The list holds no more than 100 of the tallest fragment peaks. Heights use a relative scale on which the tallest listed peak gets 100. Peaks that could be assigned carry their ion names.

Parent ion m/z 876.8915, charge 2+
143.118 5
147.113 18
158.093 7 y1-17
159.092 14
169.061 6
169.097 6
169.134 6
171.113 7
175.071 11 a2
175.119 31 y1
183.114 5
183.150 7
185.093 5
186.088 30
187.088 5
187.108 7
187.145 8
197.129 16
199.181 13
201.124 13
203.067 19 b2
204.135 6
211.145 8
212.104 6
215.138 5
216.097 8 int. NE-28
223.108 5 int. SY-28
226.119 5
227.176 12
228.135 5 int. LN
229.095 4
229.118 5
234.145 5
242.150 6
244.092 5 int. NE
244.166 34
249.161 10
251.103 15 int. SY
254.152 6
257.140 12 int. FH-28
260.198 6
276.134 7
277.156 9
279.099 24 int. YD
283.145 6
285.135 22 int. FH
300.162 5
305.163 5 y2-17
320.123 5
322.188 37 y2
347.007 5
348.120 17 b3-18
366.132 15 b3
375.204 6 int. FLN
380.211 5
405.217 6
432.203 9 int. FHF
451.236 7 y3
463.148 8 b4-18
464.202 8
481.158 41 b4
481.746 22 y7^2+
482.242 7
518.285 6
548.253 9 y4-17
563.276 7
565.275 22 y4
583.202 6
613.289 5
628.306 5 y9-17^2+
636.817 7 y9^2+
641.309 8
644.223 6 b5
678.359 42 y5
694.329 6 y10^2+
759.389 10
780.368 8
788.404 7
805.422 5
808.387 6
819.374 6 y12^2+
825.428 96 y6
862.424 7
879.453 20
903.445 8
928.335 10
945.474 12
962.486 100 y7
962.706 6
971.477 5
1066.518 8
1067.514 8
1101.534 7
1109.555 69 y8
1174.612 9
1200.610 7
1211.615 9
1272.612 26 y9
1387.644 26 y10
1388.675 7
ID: DSYDYFHFLNEFR
Reliability: 99%
Alternatives: nothing close
Modifications: none
Precursor mass error: +6.0 ppm
Explained intensity: 58%
Backbone bonds with an ion: 12 of 12
Measured neutral mass: 1751.768 Da

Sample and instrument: Metaproteomic survey of the coral holobiont in nine reef-building coral species sampled as apparently healthy colonies or colonies with Stony Coral Tissue Loss Disease (SCTLD), to find molecular traits of disease progression shared across species. The runs here cover six species. Recorded for this sample: organism: Pseudodiploria strigosa; material: coral nubbin (tissue with skeleton). The peptides result from digestion with trypsin. Spectra from Orbitrap Fusion Lumos.